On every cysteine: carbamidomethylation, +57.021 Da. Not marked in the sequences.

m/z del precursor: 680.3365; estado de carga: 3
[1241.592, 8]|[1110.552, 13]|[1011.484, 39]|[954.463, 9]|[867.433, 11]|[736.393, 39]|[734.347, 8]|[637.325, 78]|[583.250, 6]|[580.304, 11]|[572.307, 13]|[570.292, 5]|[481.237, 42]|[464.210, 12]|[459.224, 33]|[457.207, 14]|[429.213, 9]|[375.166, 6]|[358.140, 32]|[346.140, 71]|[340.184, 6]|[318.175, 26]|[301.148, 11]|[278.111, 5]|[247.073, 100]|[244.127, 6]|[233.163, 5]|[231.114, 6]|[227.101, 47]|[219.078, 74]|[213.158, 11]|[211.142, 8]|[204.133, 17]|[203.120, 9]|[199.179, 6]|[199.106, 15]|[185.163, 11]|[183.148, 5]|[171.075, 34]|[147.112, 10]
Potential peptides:
  DMVILPEMVGSMVGVYNGK, high, 99%
PTMs: none | Error: -3.0 ppm | Intensity explained: 92% | Cleavages seen: 16 of 18 | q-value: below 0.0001 | Protein: 40S ribosomal protein S15 (RPS15, A0A671UJX3) | Position in protein: 82-100 | Protein's organism: Sparus aurata | Precursor neutral mass: 2037.988 Da
Fragment ions:
m/z 247.073: b2
m/z 637.325: y6
m/z 219.078: a2
m/z 346.140: b3
m/z 227.101: internal PE
m/z 481.237: y4
m/z 736.393: y7
m/z 1011.484: y10
m/z 459.224: b4
m/z 358.140: internal PEM
m/z 318.175: y3
m/z 204.133: y2
m/z 199.106: internal PE-CO
m/z 457.207: internal PEMV
m/z 572.307: b5
m/z 1110.552: y11
m/z 464.210: y4-NH3
m/z 580.304: y5
m/z 213.158: internal VI
m/z 185.163: internal VI-CO
m/z 301.148: y3-NH3
m/z 867.433: y8
m/z 147.112: y1
m/z 203.120: internal MV-CO
m/z 954.463: y9
m/z 1241.592: y12
m/z 734.347: y14^2+
m/z 211.142: internal LP
m/z 340.184: internal LPE
m/z 231.114: internal MV
m/z 244.127: internal VGS
m/z 375.166: internal MVGS
m/z 183.148: internal LP-CO
m/z 278.111: internal YN

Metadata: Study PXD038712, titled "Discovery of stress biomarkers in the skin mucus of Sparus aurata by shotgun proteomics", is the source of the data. Organism: Sparus aurata. Protease used: trypsin. Instrument = Q Exactive.